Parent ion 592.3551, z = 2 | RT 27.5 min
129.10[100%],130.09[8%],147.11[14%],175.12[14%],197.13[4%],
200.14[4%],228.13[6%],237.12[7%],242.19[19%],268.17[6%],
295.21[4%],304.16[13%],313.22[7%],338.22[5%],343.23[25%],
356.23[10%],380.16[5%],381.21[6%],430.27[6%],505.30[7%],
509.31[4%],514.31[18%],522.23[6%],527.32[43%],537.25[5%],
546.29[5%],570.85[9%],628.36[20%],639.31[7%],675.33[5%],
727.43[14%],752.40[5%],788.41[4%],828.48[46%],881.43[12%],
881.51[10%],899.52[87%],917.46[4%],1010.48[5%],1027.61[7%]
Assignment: [Carbamyl]-LKATVTPSPVK
Certainty: 99%
PTMs: carbamylation on the N-terminus
Molecular formula: C53H94N14O16
Mass error: -1.3 ppm
Bonds covered: 9 of 10
Taxon: Homo sapiens
Precursor neutral mass: 1182.696 Da
Fragment ions: 147.11: y1 | 343.23: y3 | 430.27: y4 | 527.32: y5 | 628.36: y6 | 727.43: y7 | 828.48: y8 | 899.52: y9 | 1027.61: y10 | 514.31: y10++ | 356.23: b3 | 130.09: y1-NH3 | 509.31: y5-H2O | 881.51: y9-H2O | 505.30: y10-H2O++ | 268.17: b2-NH3 | 338.22: b3-H2O | 129.10: a1 | 197.13: internal-PV | 200.14: internal-KA | 381.21: internal-PSPV

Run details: Origin (species): Homo sapiens. Conditions of this sample: clinical group: histologically normal; time: fetal; material: testis; extract: basic reversed-phase peptide fractionation; method: basic reversed-phase fractionation, LTQ Orbitrap Elite; fraction: 02. Protease used: trypsin. The technique used to fragment the peptides was HCD.